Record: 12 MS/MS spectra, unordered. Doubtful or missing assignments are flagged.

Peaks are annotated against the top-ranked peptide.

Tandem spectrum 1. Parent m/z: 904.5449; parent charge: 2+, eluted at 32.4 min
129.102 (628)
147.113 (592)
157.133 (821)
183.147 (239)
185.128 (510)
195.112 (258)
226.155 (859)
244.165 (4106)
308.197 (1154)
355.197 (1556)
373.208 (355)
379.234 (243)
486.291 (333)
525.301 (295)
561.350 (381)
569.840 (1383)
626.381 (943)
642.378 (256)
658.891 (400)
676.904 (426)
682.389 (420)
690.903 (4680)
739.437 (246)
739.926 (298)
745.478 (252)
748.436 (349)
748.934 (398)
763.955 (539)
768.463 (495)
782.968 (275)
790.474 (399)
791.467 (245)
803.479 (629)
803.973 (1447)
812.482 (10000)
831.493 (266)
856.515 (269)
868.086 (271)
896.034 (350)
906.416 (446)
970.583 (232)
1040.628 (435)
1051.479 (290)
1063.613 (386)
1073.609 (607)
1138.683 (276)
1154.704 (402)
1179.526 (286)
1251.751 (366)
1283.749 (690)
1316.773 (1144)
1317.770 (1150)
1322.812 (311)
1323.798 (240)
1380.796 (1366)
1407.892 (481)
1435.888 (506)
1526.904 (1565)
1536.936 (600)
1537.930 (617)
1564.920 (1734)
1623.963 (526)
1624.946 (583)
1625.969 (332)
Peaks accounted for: 147.113 (y1 +K), 244.165 (y2 +P), 373.208 (y3 +E), 486.291 (y4 +L), 768.463 (y6 +PK(cam)), 1063.613 (y9 +PPT), 1316.773 (y11 +PR), 658.891 (y11²⁺), 1526.904 (y13 +PL), 763.955 (y13²⁺), 1623.963 (y14 +P), 812.482 (y14²⁺), 185.128 (b2 +AL), 379.234 (b4 +PP), 745.478 (b7 +LPR), 1040.628 (b10 +PPT), 1322.812 (b12 +PK(cam)), 1435.888 (b13 +L), 1564.920 (b14 +E), 782.968 (b14²⁺), 831.493 (b15²⁺ +P), 129.102 (y1-H2O), 226.155 (y2-H2O), 355.197 (y3-H2O), 803.479 (y14-H2O²⁺), 803.973 (y14-NH3²⁺), 157.133 (a2), 1407.892 (a13), 1536.936 (a14), 896.034 (p-NH3²⁺), 195.112 (internal PP), 308.197 (internal LPP), 525.301 (internal PK(cam)LE), 561.350 (internal PPLPR), 1317.770 (y11 isotope), 1537.930 (a14 isotope)
Sequences that fit:
* ALPPLPRPPTPK(cam)LEPK (0.75)
* other (0.25)

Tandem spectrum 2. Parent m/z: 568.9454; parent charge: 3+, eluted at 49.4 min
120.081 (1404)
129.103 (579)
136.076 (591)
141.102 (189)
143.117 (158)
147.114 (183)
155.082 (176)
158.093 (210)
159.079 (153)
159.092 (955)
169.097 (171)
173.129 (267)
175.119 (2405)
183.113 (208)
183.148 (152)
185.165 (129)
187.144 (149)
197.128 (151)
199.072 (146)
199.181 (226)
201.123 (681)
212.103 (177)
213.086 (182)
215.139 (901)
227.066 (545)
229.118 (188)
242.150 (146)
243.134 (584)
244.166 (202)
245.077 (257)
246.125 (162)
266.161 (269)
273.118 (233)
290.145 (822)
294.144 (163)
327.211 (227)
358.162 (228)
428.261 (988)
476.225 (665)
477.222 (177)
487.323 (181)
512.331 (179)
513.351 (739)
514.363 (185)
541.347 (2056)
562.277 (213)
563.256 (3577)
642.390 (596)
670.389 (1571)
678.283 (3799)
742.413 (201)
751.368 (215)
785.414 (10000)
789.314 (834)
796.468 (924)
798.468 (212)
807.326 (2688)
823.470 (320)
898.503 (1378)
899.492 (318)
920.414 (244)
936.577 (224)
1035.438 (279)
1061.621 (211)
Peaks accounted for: 175.119 (y1 +R), 290.145 (y2 +D), 476.225 (y3 +W), 563.256 (y4 +S), 678.283 (y5 +D), 807.326 (y6 +E), 920.414 (y7 +L), 1035.438 (y8 +D), 327.211 (b2 +(cam)-RL), 428.261 (b3 +T), 541.347 (b4 +L), 670.389 (b5 +E), 785.414 (b6 +D), 898.503 (b7 +L), 158.093 (y1-NH3), 273.118 (y2-NH3), 789.314 (y6-H2O), 513.351 (a4), 642.390 (a5), 187.144 (internal LT-CO), 197.128 (internal LT-H2O), 201.123 (internal DL-CO), 215.139 (internal LT), 227.066 (internal ED-H2O), 229.118 (internal DL), 243.134 (internal LE), 245.077 (internal ED), 358.162 (internal LED), 159.092 (imm W)
Sequences that fit:
* (cam)-RLTLEDLEDSWDR (0.70)
* other (0.30)

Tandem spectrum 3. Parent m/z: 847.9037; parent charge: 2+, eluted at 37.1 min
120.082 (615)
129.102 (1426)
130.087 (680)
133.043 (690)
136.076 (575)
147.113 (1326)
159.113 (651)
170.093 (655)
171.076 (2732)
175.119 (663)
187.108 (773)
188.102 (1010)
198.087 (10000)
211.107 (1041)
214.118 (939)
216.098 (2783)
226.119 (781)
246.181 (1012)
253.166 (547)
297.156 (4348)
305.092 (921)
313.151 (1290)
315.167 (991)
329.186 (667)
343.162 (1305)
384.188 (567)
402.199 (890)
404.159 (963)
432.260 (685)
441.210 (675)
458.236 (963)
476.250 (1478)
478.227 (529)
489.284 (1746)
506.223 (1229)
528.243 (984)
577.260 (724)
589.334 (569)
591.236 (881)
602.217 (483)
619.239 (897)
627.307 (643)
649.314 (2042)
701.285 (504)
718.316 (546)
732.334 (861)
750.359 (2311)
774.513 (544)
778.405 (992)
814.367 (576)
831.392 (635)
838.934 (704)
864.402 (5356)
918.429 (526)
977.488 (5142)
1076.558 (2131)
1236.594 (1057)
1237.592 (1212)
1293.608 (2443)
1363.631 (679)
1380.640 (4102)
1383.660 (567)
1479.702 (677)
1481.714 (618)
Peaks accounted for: 147.113 (y1 +K), 246.181 (y2 +V), 432.260 (y3 +W), 489.284 (y4 +G), 649.314 (y5 +C(cam)), 750.359 (y6 +T), 864.402 (y7 +N), 977.488 (y8 +I), 1076.558 (y9 +V), 1236.594 (y10 +C(cam)), 1293.608 (y11 +G), 1380.640 (y12 +S), 1479.702 (y13 +V), 216.098 (b2 +(cam)-AS), 315.167 (b3 +V), 402.199 (b4 +S), 718.316 (b7 +GC(cam)V), 129.102 (y1-H2O), 130.087 (y1-NH3), 198.087 (b2-H2O), 297.156 (b3-H2O), 384.188 (b4-H2O), 441.210 (b5-H2O), 188.102 (a2), 159.113 (internal SV-CO), 187.108 (internal SV), 305.092 (internal SGC(cam)), 404.159 (internal VSGC(cam)), 133.043 (imm C(cam)), 1237.592 (y10 isotope)
Sequences that fit:
* (cam)-ASVSGC(cam)VINTC(cam)GWVK (0.60)
* other (0.40)

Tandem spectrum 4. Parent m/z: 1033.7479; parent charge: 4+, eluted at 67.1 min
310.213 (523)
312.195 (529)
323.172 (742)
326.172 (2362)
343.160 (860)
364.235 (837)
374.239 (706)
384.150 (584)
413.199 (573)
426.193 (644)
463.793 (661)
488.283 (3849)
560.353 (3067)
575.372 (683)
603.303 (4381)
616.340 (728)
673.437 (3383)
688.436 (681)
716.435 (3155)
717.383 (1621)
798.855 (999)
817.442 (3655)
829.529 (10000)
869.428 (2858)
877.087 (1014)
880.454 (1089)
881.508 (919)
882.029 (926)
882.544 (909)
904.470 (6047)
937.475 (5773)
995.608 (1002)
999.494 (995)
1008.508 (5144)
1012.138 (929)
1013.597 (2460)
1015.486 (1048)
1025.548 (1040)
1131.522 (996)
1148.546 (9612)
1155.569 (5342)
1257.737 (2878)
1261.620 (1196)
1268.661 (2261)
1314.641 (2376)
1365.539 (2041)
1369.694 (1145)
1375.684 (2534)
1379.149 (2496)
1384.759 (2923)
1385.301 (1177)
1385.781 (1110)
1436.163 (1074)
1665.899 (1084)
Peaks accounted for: 374.239 (y3 +LNK), 488.283 (y4 +N), 603.303 (y5 +D), 817.442 (y7 +TI), 904.470 (y8 +S), 1148.546 (y10 +DE), 1261.620 (y11 +L), 1375.684 (y12 +N), 716.435 (b7), 829.529 (b8 +I), 463.793 (b9²⁺ +P), 1013.597 (b10 +S), 1257.737 (b12 +PF), 1314.641 (b23²⁺), 1379.149 (b24²⁺ +E), 1436.163 (b25²⁺ +N), 1015.486 (y9-H2O), 1131.522 (y10-NH3), 995.608 (b10-H2O), 310.213 (internal PVL), 326.172 (internal PEV), 343.160 (internal NLD), 364.235 (internal LHL), 560.353 (internal PVLHL), 673.437 (internal PVLHLI)
Sequences that fit:
* GVPVLHLIPSPFPEVWHTM(ox)DDN(deam)EENLDESTIDNLNK (0.50)
* GVPVLHLIPSPFPEVWHTM(ox)DDNEENLDESTIDNLNK selected as M+1 (0.10)
* GVPVLHLIPSPFPEVW(ox)HTMDDN(deam)EENLDESTIDNLNK (0.10)
* GVPVLHLIPSPFPEVWH(ox)TMDDN(deam)EENLDESTIDNLNK (0.05)
* other (0.25)

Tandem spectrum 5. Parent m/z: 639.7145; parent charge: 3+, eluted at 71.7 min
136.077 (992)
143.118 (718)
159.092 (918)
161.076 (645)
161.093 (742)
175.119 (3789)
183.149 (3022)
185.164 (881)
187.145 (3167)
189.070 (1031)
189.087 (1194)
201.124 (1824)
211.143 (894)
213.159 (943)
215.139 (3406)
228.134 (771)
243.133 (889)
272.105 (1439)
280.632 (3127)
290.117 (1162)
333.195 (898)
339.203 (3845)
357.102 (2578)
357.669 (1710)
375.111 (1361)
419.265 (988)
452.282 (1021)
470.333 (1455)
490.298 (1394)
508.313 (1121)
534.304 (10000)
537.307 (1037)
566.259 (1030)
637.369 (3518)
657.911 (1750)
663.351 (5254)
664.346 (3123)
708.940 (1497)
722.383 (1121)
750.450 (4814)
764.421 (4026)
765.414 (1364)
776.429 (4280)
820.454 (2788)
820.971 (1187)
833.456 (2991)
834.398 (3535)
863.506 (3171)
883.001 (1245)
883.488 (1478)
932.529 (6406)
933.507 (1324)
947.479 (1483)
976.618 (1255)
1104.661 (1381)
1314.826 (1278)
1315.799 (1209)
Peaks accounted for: 419.265 (y3 +SK(cam)K), 490.298 (y4 +A), 637.369 (y5 +F), 750.450 (y6 +L), 976.618 (y8 +LL), 1104.661 (y9 +Q), 1314.826 (y11 +PL), 657.911 (y11²⁺), 189.070 (b2 +GM), 290.117 (b3 +T), 272.105 (b3-H2O), 161.076 (a2)
Sequences that fit:
* GMTLVTPLQLLLFASK(cam)K (0.55)
* GMTLVTPLQLLLFASKK(cam) (0.15)
* other (0.30)
Too few site-determining ions to place the modification firmly.

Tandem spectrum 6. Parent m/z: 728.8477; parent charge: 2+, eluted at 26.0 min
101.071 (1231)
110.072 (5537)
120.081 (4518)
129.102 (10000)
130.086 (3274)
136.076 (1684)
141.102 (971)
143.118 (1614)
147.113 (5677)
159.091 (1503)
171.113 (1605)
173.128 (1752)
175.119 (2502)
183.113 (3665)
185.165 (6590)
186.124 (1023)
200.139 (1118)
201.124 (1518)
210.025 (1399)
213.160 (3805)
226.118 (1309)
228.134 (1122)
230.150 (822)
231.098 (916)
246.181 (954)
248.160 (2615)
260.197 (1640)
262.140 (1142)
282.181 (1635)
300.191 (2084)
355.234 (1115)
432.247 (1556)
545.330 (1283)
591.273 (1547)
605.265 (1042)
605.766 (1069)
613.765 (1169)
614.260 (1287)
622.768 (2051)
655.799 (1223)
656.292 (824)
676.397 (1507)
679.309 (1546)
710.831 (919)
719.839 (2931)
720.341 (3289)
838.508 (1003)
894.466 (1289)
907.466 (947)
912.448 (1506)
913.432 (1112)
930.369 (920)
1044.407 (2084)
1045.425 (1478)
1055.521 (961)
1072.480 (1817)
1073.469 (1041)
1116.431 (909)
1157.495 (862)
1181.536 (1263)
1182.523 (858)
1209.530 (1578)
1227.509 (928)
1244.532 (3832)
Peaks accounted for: 147.113 (y1 +K), 248.160 (y2 +T), 930.369 (y7), 1044.407 (y8 +N), 1157.495 (y9 +L), 1244.532 (y10 +S), 622.768 (y10²⁺), 679.309 (y11²⁺ +L), 213.160 (b2 +VL), 300.191 (b3 +S), 912.448 (b8), 1072.480 (b9 +C(cam)), 1209.530 (b10 +H), 605.265 (b10²⁺), 655.799 (b11²⁺ +T), 129.102 (y1-H2O), 130.086 (y1-NH3), 230.150 (y2-H2O), 1227.509 (y10-NH3), 613.765 (y10-H2O²⁺), 614.260 (y10-NH3²⁺), 282.181 (b3-H2O), 185.165 (a2), 1181.536 (a10), 719.839 (p-H2O²⁺), 720.341 (p-NH3²⁺), 173.128 (internal LS-CO), 183.113 (internal LS-H2O), 200.139 (internal LN-CO), 201.124 (internal LS), 228.134 (internal LN), 110.072 (imm H), 120.081 (imm F), 605.766 (b10²⁺ isotope)
Sequences that fit:
* VLSLNFSEC(cam)HTK + a sodium ion in place of a proton (+21.982 Da) (site open) (0.90)

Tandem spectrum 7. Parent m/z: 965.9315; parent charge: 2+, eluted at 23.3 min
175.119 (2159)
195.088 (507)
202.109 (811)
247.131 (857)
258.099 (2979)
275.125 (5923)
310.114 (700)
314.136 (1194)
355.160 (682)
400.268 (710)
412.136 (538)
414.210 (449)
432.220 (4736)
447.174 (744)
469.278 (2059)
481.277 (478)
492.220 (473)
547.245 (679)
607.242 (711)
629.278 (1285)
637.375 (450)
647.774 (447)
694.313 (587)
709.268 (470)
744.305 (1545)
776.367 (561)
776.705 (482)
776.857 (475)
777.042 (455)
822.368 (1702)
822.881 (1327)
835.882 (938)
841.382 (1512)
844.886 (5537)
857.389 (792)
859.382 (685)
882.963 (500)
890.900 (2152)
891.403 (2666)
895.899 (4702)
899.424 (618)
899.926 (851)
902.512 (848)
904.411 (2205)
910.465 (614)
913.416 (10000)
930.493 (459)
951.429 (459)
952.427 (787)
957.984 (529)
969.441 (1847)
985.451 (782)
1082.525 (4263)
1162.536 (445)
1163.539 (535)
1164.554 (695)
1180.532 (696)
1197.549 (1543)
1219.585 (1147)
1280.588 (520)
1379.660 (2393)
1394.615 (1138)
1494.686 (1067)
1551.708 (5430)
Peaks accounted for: 175.119 (y1 +R), 432.220 (y3 +QE), 547.245 (y4 +D), 694.313 (y5 +F), 841.382 (y6 +F), 969.441 (y7 +Q), 1082.525 (y8 +L), 1197.549 (y9 +D), 275.125 (b2 +HH), 447.174 (b4 +GD), 414.210 (y3-H2O), 951.429 (y7-H2O), 1180.532 (y9-NH3), 314.136 (b3-H2O), 247.131 (a2), 310.114 (internal HGD)
Sequences that fit:
* HHGDVM(cam)DLQFFDQER (0.70)
* other (0.30)

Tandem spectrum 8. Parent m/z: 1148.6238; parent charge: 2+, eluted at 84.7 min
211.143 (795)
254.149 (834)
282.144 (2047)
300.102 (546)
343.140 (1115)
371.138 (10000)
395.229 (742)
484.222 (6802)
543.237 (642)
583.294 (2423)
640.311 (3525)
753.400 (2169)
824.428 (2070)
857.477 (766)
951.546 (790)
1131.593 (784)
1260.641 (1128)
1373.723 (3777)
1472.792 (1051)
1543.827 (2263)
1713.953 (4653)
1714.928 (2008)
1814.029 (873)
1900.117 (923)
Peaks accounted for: 1131.593 (y10), 1260.641 (y11 +E), 1373.723 (y12 +L), 1472.792 (y13 +V), 1543.827 (y14 +A), 1713.953 (y16 +GL), 857.477 (y16²⁺), 300.102 (b3 +C(pyrocam)VG), 371.138 (b4 +A), 484.222 (b5 +L), 583.294 (b6 +V), 640.311 (b7 +G), 753.400 (b8 +L), 824.428 (b9 +A)
Sequences that fit:
* C(pyrocam)VGALVGLAVLELNNKEADSIK (0.40)
* other (0.60)

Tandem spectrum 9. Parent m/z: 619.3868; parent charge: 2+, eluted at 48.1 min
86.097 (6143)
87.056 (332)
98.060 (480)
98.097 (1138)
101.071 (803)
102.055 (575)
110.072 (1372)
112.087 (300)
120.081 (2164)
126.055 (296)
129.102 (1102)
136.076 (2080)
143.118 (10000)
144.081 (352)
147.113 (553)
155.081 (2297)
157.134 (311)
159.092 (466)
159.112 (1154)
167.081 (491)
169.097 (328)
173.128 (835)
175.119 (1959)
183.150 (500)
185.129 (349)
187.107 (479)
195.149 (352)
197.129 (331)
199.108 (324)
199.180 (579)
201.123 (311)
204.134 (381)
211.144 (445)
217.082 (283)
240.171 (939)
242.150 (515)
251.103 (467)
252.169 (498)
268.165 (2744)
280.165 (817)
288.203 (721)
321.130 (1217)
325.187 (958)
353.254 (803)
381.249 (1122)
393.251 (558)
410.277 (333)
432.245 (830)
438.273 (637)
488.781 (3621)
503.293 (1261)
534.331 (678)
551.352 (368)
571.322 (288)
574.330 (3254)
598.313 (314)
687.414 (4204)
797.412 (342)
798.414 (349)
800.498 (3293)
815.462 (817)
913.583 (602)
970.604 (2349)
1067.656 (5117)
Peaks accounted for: 175.119 (y1 +R), 503.293 (y5), 574.330 (y6 +A), 687.414 (y7 +I), 800.498 (y8 +I), 913.583 (y9 +I), 970.604 (y10 +G), 1067.656 (y11 +P), 534.331 (y11²⁺), 268.165 (b2 +(cam)-IP), 325.187 (b3 +G), 438.273 (b4 +I), 551.352 (b5 +I), 143.118 (a1), 240.171 (a2), 410.277 (a4), 155.081 (internal PG), 157.134 (internal IA-CO), 185.129 (internal IA), 381.249 (internal PGII), 86.097 (imm L/I), 112.087 (imm R-NH3)
Sequences that fit:
* (cam)-IPGIIIAASAVR (0.85)
* other (0.15)

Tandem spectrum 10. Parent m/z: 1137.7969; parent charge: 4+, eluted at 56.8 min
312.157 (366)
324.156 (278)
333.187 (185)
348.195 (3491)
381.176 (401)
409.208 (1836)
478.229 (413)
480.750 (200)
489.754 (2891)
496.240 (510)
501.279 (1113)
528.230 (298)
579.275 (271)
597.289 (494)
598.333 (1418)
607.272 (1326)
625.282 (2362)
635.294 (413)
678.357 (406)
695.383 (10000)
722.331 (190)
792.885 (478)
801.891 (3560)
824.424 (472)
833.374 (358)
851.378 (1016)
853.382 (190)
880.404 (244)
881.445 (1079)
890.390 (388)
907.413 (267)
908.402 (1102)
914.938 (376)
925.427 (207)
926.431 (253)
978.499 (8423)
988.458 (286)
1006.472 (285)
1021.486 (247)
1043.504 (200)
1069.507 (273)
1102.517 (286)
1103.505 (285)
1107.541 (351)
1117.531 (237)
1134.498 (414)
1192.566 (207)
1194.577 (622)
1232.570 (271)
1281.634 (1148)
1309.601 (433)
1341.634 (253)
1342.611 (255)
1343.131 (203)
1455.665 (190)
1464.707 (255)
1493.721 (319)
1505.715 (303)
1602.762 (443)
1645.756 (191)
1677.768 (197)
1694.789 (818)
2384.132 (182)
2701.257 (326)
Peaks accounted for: no assignments
Sequences that fit: no confident match

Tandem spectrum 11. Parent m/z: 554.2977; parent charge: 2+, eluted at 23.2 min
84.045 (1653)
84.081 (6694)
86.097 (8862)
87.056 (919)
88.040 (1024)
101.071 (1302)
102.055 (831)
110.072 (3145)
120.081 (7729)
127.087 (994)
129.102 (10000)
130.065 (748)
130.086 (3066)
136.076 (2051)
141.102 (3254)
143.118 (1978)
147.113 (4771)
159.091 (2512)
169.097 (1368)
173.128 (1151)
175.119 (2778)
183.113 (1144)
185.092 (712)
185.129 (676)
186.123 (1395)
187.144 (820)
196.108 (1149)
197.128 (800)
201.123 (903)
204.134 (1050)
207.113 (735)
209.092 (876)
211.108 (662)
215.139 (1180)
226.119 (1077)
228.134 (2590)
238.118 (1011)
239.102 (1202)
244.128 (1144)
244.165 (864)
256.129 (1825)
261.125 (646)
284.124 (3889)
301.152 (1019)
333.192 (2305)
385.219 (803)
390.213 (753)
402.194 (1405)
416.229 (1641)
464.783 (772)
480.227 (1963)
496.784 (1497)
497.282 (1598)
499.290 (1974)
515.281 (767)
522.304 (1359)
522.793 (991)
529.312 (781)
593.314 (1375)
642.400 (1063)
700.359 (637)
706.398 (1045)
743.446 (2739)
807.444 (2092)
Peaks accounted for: 147.113 (y1 +K), 333.192 (y2 +W), 480.227 (y3 +M(ox)), 593.314 (y4 +I), 706.398 (y5 +I), 807.444 (y6 +T), 496.784 (y7²⁺ +K(cam)), 301.152 (b2 +DK(cam)), 402.194 (b3 +T), 515.281 (b4 +I), 129.102 (y1-H2O), 130.086 (y1-NH3), 416.229 (y3-CH4SO), 529.312 (y4-CH4SO), 642.400 (y5-CH4SO), 743.446 (y6-CH4SO), 464.783 (y7-CH4SO²⁺), 284.124 (b2-NH3), 88.040 (a1), 84.081 (imm K-NH3), 86.097 (imm L/I), 159.091 (imm W), 497.282 (y7²⁺ isotope)
Sequences that fit:
* DK(cam)TIIM(ox)WK (0.60)
* (cam)-DKTIIM(ox)WK (0.10)
* other (0.30)
Too few site-determining ions to place the modification firmly.

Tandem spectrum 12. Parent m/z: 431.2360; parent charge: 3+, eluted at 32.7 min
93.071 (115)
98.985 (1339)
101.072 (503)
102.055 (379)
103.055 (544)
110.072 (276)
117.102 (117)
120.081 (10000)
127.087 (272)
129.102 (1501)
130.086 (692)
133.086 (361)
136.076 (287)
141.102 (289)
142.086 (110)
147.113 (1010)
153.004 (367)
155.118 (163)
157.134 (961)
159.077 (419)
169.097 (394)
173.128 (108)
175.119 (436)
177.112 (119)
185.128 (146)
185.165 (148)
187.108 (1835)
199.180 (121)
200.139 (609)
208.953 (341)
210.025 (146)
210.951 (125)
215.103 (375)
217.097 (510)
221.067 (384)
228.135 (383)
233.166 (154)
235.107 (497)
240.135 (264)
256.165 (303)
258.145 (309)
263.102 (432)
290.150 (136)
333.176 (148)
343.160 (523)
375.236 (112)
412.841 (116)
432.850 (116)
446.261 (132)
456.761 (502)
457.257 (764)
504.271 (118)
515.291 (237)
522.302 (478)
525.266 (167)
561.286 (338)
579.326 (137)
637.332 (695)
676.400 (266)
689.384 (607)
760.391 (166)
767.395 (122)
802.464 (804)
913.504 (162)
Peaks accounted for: 147.113 (y1 +K), 333.176 (y2 +E(cam)), 446.261 (y3 +L), 561.286 (y4 +D), 689.384 (y5 +K), 802.464 (y6 +L), 263.102 (b2 +FD), 129.102 (y1-H2O), 130.086 (y1-NH3), 913.504 (y7-NH3), 456.761 (y7-H2O²⁺), 457.257 (y7-NH3²⁺), 235.107 (a2), 187.108 (internal DV-CO), 200.139 (internal VQ-CO), 215.103 (internal DV), 228.135 (internal VQ), 343.160 (internal DVQ), 101.072 (imm Q), 120.081 (imm F)
Sequences that fit:
* FDVQLKDLE(cam)K (0.65)
* other (0.35)

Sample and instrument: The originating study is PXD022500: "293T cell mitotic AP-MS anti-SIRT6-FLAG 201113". The specimen is from Homo sapiens. Sample details: strain: HEK293T; material: cells; treatment: paclitaxel (mitotic arrest); time: mitosis; medium: DMEM with 10% fetal bovine serum; extract: anti-FLAG immunoprecipitation, in-gel digest. Digestion of the proteins employed trypsin. Spectra were acquired by HCD fragmentation; the instrument was Q Exactive HF.